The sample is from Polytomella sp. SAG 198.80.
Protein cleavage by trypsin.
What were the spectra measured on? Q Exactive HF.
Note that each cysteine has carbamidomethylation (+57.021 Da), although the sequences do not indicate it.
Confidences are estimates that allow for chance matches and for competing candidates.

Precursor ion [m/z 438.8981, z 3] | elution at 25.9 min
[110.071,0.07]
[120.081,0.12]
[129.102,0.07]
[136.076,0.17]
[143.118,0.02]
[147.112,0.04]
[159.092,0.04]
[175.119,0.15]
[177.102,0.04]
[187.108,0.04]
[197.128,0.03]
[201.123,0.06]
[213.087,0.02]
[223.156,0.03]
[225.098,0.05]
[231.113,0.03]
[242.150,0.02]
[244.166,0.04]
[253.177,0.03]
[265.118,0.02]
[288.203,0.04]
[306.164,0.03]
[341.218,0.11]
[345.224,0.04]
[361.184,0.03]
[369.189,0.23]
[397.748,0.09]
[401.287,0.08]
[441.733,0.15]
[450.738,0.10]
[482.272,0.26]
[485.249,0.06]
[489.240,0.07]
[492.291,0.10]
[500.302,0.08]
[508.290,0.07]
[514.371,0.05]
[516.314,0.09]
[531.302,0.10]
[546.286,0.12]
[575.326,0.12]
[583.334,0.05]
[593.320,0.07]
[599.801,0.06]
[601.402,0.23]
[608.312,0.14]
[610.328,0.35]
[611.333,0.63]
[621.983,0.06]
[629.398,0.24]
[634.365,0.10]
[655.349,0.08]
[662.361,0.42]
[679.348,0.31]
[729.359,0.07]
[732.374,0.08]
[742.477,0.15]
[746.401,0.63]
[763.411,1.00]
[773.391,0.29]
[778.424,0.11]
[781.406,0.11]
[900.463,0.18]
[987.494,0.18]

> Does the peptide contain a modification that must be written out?
No, nothing to report.

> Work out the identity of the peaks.
y(1) at 175.119, y(4) at 575.326, y(5) at 662.361, y(6) at 763.411, y(7) at 900.463, y(7)++ at 450.738, y(8) at 987.494, y(10)++ at 608.312, y(7)-H2O++ at 441.733, y(8)-H2O++ at 485.249, y(10)-NH3++ at 599.801, a(2) at 187.108, imm H at 110.071, imm W at 159.092

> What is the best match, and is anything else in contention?
VDLSHTSLTWR (prob. 99%)

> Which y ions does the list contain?
y1, y4, y5, y6, y7, y8 and y10.